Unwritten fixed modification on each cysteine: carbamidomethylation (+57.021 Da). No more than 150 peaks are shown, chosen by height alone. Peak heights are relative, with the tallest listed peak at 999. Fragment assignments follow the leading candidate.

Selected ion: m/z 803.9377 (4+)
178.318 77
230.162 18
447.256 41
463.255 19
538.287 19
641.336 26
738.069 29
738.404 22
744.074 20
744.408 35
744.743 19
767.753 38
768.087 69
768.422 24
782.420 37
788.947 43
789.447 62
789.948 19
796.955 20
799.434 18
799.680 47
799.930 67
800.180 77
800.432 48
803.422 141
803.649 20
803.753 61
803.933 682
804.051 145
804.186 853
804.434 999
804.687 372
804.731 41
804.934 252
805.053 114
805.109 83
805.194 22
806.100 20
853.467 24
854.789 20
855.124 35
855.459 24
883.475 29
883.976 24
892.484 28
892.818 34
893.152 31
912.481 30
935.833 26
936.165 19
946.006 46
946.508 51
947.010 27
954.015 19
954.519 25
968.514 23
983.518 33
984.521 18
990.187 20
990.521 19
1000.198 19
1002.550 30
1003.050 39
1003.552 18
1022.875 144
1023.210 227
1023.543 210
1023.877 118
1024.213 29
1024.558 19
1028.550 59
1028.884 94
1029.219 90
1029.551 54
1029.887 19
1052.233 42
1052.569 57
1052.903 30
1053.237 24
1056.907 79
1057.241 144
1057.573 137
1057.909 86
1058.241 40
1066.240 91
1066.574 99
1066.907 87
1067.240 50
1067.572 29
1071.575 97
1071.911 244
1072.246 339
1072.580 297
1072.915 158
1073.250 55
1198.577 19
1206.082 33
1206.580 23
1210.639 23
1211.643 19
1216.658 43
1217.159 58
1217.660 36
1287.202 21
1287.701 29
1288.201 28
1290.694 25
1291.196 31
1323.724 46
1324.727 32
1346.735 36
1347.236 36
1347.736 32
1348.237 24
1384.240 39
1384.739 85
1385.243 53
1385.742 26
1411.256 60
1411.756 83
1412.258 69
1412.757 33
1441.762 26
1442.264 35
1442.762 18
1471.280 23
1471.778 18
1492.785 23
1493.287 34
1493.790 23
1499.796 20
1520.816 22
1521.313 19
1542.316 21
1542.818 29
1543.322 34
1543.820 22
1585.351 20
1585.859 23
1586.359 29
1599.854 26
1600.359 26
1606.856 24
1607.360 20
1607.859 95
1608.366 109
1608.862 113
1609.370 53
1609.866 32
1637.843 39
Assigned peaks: 804.434 -> prec^4+ 13C2; 804.186 -> prec^4+ 13C; 803.933 -> prec^4+; 804.687 -> prec^4+ 13C3; 1072.246 -> prec^3+ 13C2; 1072.580 -> prec^3+ 13C3; 1071.911 -> prec^3+ 13C; 1023.210 -> b28^3+ 13C; 1023.543 -> b28^3+ 13C2; 1022.875 -> b28^3+; 1023.877 -> b28^3+ 13C3; 1071.575 -> prec^3+; 1028.884 -> c28^3+ 13C; 1029.219 -> c28^3+ 13C2; 1384.739 -> z25^2+ 13C; 1411.756 -> c26^2+ 13C; 800.180 -> prec-17^4+ 13C2; 768.087 -> b22^3+ 13C; 1412.258 -> c26^2+ 13C2; 799.930 -> prec-17^4+ 13C; 789.447 -> z14^2+ 13C; 1411.256 -> c26^2+; 1028.550 -> c28^3+; 1217.159 -> c23^2+ 13C; 1029.551 -> c28^3+ 13C3; 1385.243 -> z25^2+ 13C2; 946.508 -> z17^2+ 13C; 800.432 -> prec-17^4+ 13C3; 799.680 -> prec-17^4+; 946.006 -> z17^2+; 1323.724 -> c12; 1216.658 -> c23^2+; 788.947 -> z14^2+; 447.256 -> c4; 1384.240 -> z25^2+; 1637.843 -> c15; 1003.050 -> z18^2+ 13C; 767.753 -> b22^3+; 782.420 -> z6; 1217.660 -> c23^2+ 13C2; 1347.236 -> c25^2+ 13C; 1346.735 -> c25^2+; 744.408 -> b21^3+ 13C; 855.124 -> b24^3+ 13C; 892.818 -> b25^3+ 13C; 1543.322 -> c28^2+ 13C2; 1412.757 -> c26^2+ 13C3; 983.518 -> y8; 1324.727 -> c12 13C; 1347.736 -> c25^2+ 13C2; 893.152 -> b25^3+ 13C2; 912.481 -> y7; 1002.550 -> z18^2+; 1287.701 -> z23^2+ 13C; 1542.818 -> c28^2+ 13C; 883.475 -> c16^2+; 1067.572 -> z9+1; 1288.201 -> z23^2+ 13C2; 892.484 -> b25^3+; 947.010 -> z17^2+ 13C2; 641.336 -> c6; 1385.742 -> z25^2+ 13C3; 954.519 -> y17^2+ 13C; 855.459 -> b24^3+ 13C2; 853.467 -> z15^2+; 768.422 -> b22^3+ 13C2; 883.976 -> c16^2+ 13C; 1348.237 -> c25^2+ 13C3; 1606.856 -> prec^2+; 1210.639 -> c11; 968.514 -> c9; 1543.820 -> c28^2+ 13C3; 1287.202 -> z23^2+; 1542.316 -> c28^2+; 854.789 -> b24^3+; 796.955 -> y14^2+; 1499.796 -> y27^2+; 744.074 -> b21^3+; 1607.360 -> prec^2+ 13C; 744.743 -> b21^3+ 13C2; 538.287 -> y4; 789.948 -> z14^2+ 13C2; 954.015 -> y17^2+; 1000.198 -> y27^3+; 1211.643 -> c11 13C; 1003.552 -> z18^2+ 13C2; 230.162 -> z2; 799.434 -> prec-18^4+; 984.521 -> y8 13C
First choice: LTTNHGDIVIELNAEKAPITVANFIEYVK
Conf.: 40%
Also possible: LTTNHGDIVLELNAEKAPITVANFIEYVK (confidence 40%); LTTNHGDIVLELNAEKAPLTVANFIEYVK (confidence 15%)

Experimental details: The sample: organism: Homo sapiens; method: Orbitrap Fusion Lumos, trypsin digest, EThcD. Digested with trypsin. Peptides were fragmented with EThcD.